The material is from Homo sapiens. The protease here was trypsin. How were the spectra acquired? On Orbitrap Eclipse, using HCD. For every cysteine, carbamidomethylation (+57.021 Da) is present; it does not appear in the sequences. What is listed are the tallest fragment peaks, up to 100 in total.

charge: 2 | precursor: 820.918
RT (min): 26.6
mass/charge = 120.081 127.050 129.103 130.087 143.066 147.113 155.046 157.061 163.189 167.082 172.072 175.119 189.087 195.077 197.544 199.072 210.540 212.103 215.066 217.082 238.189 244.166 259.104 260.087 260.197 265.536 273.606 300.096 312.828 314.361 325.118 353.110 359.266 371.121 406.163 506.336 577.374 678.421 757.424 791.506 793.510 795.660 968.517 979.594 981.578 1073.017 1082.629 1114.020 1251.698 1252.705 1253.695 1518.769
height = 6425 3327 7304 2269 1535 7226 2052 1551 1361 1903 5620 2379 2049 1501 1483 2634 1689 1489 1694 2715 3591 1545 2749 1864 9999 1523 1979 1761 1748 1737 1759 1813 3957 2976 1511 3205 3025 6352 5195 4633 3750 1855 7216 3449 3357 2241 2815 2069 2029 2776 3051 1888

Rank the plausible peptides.
GNSEGNTW(+3.99)LTAFVLK
Confidence: 90%
Not ruled out: none found

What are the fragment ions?
F immonium at 120.081; y(1)-H2O at 129.103; y(1)-NH3 at 130.087; y(1) at 147.113; b(2)-NH3 at 155.046; b(2) at 172.072; internal-SE-CO at 189.087; internal-SE-H2O at 199.072; internal-SE at 217.082; b(3) at 259.104; y(2) at 260.197; y(3) at 359.266; b(4)-NH3 at 371.121; y(4) at 506.336; y(5) at 577.374; y(6) at 678.421; y(7) at 791.506; y(8) at 981.578; y(9) at 1082.629; y(11) at 1253.695

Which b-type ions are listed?
b2 and b3.

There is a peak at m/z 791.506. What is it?
Peak at m/z 791.506, assigned y(7): the last 7 residues (LTAFVLK), charge 1+.

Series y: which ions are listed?
y1, y2, y3, y4, y5, y6, y7, y8, y9 and y11.

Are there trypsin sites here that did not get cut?
There are none.